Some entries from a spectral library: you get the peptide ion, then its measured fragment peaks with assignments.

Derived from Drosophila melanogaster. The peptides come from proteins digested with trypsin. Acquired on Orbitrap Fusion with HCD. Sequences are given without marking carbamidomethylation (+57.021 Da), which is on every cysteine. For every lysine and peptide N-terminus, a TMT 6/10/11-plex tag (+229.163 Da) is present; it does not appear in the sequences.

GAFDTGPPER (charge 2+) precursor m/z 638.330
112.09|8 (imm(R-NH3))
116.07|6
120.08|7 (imm(F))
132.08|25
136.08|6
143.12|9
158.09|10 (y1-NH3)
175.12|67 (y1)
188.16|5
201.14|43
227.10|5 (int(PE))
227.96|7
229.13|12
230.17|53 (intact tag)
242.19|5
248.18|14
257.13|21
259.20|5 (a1)
287.19|8 (b1)
317.20|6
324.15|5 (int(PPE))
330.23|14 (a2)
341.18|8
344.16|9
352.18|8
358.23|19 (b2)
376.28|26
380.69|7
384.19|11 (y3-NH3)
401.21|5 (y3)
438.23|11
475.34|6
477.30|6 (a3)
481.24|29 (y4-NH3)
498.27|14 (y4)
505.30|17 (b3)
515.22|5
538.26|7 (y5-NH3)
545.31|7
548.34|7
555.29|10 (y5)
589.39|25
612.31|9
616.31|6
620.32|79 (b4)
656.34|100 (y6)
704.41|5
721.37|13 (b5)
730.43|7
731.43|10
734.37|7
750.40|5 (a6)
760.38|7 (b6-H2O)
761.43|7
771.36|5 (y7)
778.39|76 (b6)
818.46|10
918.43|5 (y8)
1019.53|5
1046.48|13
1100.50|10
1103.51|9
1117.52|42
1120.53|23
Match probability: 99%

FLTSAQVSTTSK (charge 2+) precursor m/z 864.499
143.85|10
163.54|9
175.50|10
188.16|9
214.21|9
227.96|34
230.17|100 (intact tag)
238.08|9
349.24|17 (a1)
376.28|17 (y1)
377.24|44 (b1)
438.48|11
463.31|15 (y2)
490.32|19 (b2)
491.33|25
564.36|26 (y3)
592.37|13
678.40|17 (b4)
749.44|17 (b5)
752.43|17 (y5)
753.44|19
852.51|13
877.50|19 (b6)
878.50|30
957.25|12
976.56|12 (b7)
1051.60|12
1138.63|16
1202.19|11
1470.01|11
1491.52|15
1570.87|26
Match probability: 99%